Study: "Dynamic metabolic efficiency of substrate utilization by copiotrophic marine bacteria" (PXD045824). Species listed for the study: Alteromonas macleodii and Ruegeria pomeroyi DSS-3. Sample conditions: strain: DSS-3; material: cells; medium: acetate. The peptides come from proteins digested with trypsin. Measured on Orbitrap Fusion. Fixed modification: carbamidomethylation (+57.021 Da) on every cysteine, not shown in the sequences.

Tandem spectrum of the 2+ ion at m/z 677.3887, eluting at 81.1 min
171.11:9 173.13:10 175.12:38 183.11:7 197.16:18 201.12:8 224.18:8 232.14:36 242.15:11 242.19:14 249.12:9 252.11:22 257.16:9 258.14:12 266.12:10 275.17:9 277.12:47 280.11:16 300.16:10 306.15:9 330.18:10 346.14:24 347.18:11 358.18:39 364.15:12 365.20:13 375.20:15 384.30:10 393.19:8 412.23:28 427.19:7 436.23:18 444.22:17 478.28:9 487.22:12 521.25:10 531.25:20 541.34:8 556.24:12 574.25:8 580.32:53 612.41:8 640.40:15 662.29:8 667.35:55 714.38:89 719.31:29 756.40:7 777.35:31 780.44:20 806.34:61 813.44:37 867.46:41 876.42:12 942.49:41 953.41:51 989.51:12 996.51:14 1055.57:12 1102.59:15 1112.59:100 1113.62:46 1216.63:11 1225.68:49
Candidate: KLGLEVPLEAER, very high, 99%
Precursor mass error: -2.6 ppm
Explained intensity: 35%
Backbone bonds with an ion: 8 of 11
From protein: Oxidoreductase, FAD-binding protein (SPO3666, Q5LM97)
Observed mass: 1352.763 Da
Order not shown by the fragments: P7-E9, A10-E11
Fragment ions: 175.12 -> y1+, 375.20 -> y3+, 714.38 -> y6+, 813.44 -> y7+, 942.49 -> y8+, 1055.57 -> y9+, 1112.59 -> y10+, 1225.68 -> y11+, 242.19 -> b2+, 541.34 -> b5+, 640.40 -> b6+, 358.18 -> y3-NH3+, 487.22 -> y4-NH3+, 224.18 -> b2-H2O+, 612.41 -> a6+, 300.16 -> internal-GLE
Another precursor seems to contribute: HNLLVPEDFGGR (2+, m/z 677.35): 232.14 -> y2+, 252.11 -> b2+, 365.20 -> b3+, 436.23 -> y4+, 478.28 -> b4+, 777.35 -> y7+, 876.42 -> y8+, 989.51 -> y9+, 1102.59 -> y10+, 1216.63 -> y11+